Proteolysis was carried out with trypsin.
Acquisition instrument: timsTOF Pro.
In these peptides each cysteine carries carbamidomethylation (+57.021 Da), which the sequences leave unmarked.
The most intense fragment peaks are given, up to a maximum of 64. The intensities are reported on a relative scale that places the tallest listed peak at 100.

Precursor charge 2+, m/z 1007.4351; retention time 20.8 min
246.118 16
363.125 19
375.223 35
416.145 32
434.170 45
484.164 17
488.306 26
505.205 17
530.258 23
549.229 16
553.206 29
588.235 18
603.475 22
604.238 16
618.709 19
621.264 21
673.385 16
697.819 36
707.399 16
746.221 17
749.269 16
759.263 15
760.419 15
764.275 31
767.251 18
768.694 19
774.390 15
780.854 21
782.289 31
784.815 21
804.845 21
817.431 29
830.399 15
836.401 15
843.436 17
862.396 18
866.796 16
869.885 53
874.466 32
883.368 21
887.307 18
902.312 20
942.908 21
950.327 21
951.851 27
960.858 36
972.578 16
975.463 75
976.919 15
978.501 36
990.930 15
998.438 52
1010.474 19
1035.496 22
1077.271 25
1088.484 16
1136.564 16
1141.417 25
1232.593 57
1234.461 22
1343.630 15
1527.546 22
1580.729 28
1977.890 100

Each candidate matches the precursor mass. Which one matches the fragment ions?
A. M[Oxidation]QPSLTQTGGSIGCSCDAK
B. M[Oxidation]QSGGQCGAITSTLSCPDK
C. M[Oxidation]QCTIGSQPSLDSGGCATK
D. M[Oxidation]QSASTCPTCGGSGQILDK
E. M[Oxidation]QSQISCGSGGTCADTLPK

Pick D, M[Oxidation]QSASTCPTCGGSGQILDK.

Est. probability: 99%
Fragment ions: y3 (375.22), y4 (488.31), y6 (673.39), y7 (760.42), y8 (817.43), y9 (874.47), y12 (1232.59), y15 (1580.73), y17^2 (869.89), b4 (434.17), b7 (782.29), b6-H2O (604.24), b7-H2O (764.28), prec-H2O^2 (998.44)